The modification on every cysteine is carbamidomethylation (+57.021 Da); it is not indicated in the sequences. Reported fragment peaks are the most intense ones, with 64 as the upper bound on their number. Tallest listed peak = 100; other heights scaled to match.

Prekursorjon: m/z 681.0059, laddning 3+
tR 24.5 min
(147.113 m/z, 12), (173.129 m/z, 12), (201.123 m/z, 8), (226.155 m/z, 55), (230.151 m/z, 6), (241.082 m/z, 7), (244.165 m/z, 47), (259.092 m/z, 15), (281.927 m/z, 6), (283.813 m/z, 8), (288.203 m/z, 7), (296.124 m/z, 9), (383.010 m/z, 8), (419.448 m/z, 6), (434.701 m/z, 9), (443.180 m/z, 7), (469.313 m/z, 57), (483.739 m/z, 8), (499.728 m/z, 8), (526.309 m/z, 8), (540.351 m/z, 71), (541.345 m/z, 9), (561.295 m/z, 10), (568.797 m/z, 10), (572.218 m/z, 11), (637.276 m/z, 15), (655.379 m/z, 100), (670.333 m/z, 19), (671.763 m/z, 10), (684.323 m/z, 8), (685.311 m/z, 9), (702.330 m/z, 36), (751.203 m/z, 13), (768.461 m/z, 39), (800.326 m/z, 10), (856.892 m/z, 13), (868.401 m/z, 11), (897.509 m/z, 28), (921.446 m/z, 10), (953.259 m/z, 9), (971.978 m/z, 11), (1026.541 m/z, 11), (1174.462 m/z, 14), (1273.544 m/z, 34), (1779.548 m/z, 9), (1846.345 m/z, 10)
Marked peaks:
655.379	y6
540.351	y5
469.313	y4
226.155	y2-H2O
244.165	y2
768.461	y7
702.330	b6
1273.544	b11
897.509	y8
670.333	y12²⁺
259.092	int EE
637.276	b11²⁺
856.892	y15²⁺
147.113	y1
173.129	a2
1026.541	y9
868.401	b8-H2O
572.218	int PSEEE
685.311	b6-NH3
434.701	b8-H2O²⁺
684.323	b6-H2O
201.123	b2
443.180	int EEPS
241.082	int EE-H2O
230.151	int TK
Best hit: VTKN[Deamidated]EEPSEEEIDAPKPK
Estimated probability: 99%
Molecular formula: C87H141N21O35
Calculated monoisotopic mass: 2039.9899 Da
Share of listed intensity explained: 77%
Organism: Homo sapiens
Residues whose order the peaks leave open: V1-T2, N4-E6, P7-E9, P15-K16

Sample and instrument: The sample was prepared from Homo sapiens. The sample: material: peripheral blood mononuclear cell nuclear extract; treatment: none (nuclear proteome); extract: nuclear extract, FASP digest; method: label-free, SAX fractionation; fraction: SAX pH 4. The proteins underwent trypsin digestion. Frag. method: HCD.